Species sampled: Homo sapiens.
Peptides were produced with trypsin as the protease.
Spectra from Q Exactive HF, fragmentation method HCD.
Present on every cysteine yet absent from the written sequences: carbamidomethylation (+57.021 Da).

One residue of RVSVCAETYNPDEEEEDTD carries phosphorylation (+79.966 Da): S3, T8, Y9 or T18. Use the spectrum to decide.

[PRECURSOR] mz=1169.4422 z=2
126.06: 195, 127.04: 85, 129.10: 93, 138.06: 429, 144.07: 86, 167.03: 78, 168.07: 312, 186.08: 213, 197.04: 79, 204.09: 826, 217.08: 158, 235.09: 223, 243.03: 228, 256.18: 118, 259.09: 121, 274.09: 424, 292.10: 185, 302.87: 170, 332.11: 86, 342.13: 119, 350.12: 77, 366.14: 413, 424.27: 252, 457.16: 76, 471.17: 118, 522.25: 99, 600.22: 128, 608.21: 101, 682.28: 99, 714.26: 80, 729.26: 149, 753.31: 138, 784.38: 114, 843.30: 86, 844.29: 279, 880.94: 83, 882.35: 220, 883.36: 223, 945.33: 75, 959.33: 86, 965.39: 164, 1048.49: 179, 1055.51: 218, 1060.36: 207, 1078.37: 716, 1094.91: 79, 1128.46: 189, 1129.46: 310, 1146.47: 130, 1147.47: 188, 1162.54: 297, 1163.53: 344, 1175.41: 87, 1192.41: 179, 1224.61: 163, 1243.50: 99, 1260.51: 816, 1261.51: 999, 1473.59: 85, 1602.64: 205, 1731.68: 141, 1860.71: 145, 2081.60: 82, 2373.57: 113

RVS[Phospho]VCAETYNPDEEEEDTD, with S3 as the site. A modification at S3 accounts for b5 at 682.28, b6 at 753.31 and b7 at 882.35, whereas one at T8 does not. When tested against b5 at 682.28, b6 at 753.31 and b7 at 882.35, the placement at S3 holds and the placement at Y9 does not. Take y2 at 235.09, y9 at 1078.37 and b10 at 1260.51: this evidence fits S3 and not T18.

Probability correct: 99%
Peak labels: 217.08 y2-H2O, 235.09 y2, 256.18 b2, 332.11 y3-H2O, 342.13 int(PDE), 350.12 y3, 366.14 int(VS[Phospho]V), 424.27 b4-H3PO4, 471.17 int(PDEE), 522.25 b4, 600.22 int(PDEEE), 608.21 y5, 682.28 b5, 729.26 int(PDEEEE), 753.31 b6, 784.38 b7-H3PO4, 882.35 b7, 883.36 b7 13C, 965.39 b8-H2O, 1048.49 b9-H3PO4, 1060.36 y9-H2O, 1078.37 y9, 1128.46 b9-H2O, 1146.47 b9, 1162.54 b10-H3PO4, 1163.53 b10-H3PO4 13C, 1192.41 y10, 1260.51 b10, 1261.51 b10 13C